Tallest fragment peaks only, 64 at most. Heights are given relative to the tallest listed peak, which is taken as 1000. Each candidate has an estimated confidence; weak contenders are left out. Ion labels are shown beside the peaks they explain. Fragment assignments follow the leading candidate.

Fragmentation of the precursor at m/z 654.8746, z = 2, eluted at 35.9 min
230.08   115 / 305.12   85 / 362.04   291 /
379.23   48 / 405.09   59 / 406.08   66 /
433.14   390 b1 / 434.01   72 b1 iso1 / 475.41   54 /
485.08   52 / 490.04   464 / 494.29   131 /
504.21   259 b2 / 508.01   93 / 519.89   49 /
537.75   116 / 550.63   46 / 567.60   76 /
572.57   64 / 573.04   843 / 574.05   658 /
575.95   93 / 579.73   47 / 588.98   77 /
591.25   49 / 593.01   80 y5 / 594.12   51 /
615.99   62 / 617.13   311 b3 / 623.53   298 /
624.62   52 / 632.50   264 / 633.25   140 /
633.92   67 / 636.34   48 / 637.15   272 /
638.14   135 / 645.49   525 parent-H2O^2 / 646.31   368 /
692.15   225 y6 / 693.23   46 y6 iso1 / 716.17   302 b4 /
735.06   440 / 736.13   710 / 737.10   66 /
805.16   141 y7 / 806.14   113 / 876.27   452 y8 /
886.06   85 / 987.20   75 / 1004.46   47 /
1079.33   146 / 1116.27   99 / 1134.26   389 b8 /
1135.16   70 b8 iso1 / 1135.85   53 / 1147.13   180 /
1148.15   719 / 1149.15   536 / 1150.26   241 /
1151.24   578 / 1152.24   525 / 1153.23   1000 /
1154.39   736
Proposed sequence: (+304.21)-QAIVSTTER, 98%
PTMs: a TMTpro tag on the N-terminus | Error: -1.8 ppm | Share of listed intensity explained: 22% | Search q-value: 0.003 | Taxon: Bacillus phage | Observed mass: 1307.735 Da | Cleavage: one end was not made by the enzyme | Stretches of unproven order: S5-E8

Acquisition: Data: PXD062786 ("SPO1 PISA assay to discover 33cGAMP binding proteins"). The sample was prepared from Bacillus phage SPO1. Conditions of this sample: material: phage-infected cell lysate; extract: soluble protein after heat treatment (PISA); multiplexed conditions: buffer control, 3′3′-cGAMP 200 µM, 3′3′-cGG 200 µM; heat gradient 48–58 °C. Enzyme used for proteolysis: trypsin. Setup: Orbitrap Eclipse, CID. Fragment tolerance: 0.5 m/z.